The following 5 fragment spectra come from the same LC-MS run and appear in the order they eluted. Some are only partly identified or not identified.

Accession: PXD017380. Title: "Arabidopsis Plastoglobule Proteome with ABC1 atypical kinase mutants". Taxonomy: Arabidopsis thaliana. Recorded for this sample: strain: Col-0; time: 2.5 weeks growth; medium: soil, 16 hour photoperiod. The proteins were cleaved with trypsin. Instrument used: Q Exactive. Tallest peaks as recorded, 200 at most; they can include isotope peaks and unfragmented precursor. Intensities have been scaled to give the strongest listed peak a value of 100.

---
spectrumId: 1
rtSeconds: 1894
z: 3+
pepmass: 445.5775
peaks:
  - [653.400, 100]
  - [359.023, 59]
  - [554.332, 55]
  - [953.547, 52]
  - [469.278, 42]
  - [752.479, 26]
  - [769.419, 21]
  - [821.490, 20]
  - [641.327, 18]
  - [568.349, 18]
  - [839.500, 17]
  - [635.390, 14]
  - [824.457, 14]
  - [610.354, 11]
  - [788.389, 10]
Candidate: ALKPSGVVSNFTN at M+1, 90%
Modified residues: none | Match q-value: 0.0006
Peak identities: 554.33 b6; 635.39 b7-H2O; 653.40 b7; 752.48 b8; 821.49 b9-H2O; 839.50 b9; 953.55 b10

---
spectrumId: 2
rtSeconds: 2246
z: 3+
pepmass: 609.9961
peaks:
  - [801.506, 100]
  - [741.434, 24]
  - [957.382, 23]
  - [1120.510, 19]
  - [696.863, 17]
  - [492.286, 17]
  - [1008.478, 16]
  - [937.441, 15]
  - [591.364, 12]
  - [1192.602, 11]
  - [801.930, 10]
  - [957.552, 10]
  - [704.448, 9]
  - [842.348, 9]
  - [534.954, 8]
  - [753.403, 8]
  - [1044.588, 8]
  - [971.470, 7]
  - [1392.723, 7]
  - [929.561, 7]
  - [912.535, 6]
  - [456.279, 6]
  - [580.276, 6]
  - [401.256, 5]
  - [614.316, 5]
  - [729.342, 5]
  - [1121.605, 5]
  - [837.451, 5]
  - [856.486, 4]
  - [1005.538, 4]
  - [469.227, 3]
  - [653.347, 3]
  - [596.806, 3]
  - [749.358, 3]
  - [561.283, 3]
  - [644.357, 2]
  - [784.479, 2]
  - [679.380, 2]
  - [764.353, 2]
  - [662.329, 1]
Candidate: GPAPLSLALAHADID(-h2o)EAGK, 65%; else GPAPLSLALAHADIDE(-h2o)AGK, 15%
The site of the modification is ambiguous.
Peak identities (best match): 469.23 y9^2; 534.95 y16^3; 561.28 y11^2; 596.81 y12^2; 614.32 y6; 653.35 y13^2; 696.86 y14^2; 729.34 y7; 753.40 y15^2; 801.93 y16^2; 837.45 y17^2; 937.44 y9; 1008.48 y10; 1192.60 y12; 1392.72 y14

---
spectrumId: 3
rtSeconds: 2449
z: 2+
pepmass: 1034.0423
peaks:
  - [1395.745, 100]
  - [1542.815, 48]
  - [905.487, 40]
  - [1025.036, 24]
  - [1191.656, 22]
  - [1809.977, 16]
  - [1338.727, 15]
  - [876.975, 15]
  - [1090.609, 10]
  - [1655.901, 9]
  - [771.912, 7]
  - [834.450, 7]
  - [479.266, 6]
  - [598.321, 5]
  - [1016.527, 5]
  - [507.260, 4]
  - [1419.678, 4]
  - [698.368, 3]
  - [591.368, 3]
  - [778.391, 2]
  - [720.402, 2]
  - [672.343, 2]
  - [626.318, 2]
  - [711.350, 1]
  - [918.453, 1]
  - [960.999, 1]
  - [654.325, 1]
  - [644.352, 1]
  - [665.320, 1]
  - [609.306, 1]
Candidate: EQGPLFGFTK(cam)ANELFVGR, 75%
Peak identities: 507.26 b5-H2O; 591.37 y5; 654.33 b6-H2O; 672.34 b6; 698.37 y12^2; 711.35 b7-H2O; 720.40 y6; 771.91 y13^2; 834.45 y7; 876.98 y15^2; 905.49 y8; 961.00 y17-NH3^2; 1025.04 p-H2O^2; 1090.61 y9; 1191.66 y10; 1338.73 y11; 1395.75 y12; 1542.82 y13; 1655.90 y14; 1809.98 y16

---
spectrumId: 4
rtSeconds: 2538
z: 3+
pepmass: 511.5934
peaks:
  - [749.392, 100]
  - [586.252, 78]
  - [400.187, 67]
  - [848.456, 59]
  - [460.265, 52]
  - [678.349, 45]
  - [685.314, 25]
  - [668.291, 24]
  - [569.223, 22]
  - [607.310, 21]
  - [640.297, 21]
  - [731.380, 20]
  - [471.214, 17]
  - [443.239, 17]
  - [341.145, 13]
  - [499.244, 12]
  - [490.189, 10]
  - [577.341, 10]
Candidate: DALGNDVVAAEW(diox)LK, 40%
Peak identities: 400.19 internal-LGND; 471.21 b5; 569.22 b6-NH3; 586.25 b6; 607.31 y4; 668.29 b7-NH3; 678.35 y5; 685.31 b7; 731.38 y6-H2O; 749.39 y6; 848.46 y7

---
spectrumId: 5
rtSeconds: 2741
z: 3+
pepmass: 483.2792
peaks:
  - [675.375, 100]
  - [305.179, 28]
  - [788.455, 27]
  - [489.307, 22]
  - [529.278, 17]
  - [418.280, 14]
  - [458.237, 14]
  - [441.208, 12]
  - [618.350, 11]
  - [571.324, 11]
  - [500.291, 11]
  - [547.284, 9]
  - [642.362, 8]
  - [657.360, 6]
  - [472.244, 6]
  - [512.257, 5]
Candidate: IGFAASLLGEALTGK, 90%
Modified residues: none | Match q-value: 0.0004
Peak identities: 305.18 y3; 489.31 y5; 529.28 b6-H2O; 547.28 b6; 618.35 y6; 642.36 b7-H2O; 657.36 y7-H2O; 675.38 y7; 788.46 y8